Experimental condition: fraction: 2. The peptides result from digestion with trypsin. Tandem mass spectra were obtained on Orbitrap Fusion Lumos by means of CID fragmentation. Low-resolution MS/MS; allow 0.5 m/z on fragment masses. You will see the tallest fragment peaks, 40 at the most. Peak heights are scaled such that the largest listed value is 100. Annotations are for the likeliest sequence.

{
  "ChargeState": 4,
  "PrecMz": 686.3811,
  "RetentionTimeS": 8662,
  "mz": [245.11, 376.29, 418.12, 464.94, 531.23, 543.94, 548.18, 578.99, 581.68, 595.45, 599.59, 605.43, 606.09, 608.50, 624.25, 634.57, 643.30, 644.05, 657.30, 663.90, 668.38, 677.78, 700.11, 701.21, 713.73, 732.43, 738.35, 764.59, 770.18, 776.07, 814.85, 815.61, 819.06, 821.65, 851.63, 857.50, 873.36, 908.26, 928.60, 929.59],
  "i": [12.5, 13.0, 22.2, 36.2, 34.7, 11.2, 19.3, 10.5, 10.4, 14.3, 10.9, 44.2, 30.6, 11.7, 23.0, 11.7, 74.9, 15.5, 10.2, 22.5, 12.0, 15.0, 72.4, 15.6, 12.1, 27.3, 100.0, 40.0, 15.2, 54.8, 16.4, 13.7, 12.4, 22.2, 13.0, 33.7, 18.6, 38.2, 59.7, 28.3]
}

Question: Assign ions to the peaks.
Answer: y1 = 376.29; b3 = 418.12; y6++ = 464.94; b4 = 531.23; y10+++ = 543.94; y11+++ = 581.68; y3 = 605.43; b10++ = 608.50; y12+++ = 624.25; y13+++ = 657.30; b11-H2O++ = 663.90; y8++ = 700.11; y15+++ = 738.35; y9++ = 764.59; y16+++ = 776.07; y17+++ = 819.06; y18+++ = 857.50; b7 = 873.36; b13++ = 908.26; y6 = 928.60; y6 iso1 = 929.59

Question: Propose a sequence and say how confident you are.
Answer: [Acetyl]-MDELQDVQLTEIK[TMT6plex]PLLNDK[TMT6plex]
Estimated probability: 0.99

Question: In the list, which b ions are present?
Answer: b3, b4, b7, b10 and b13.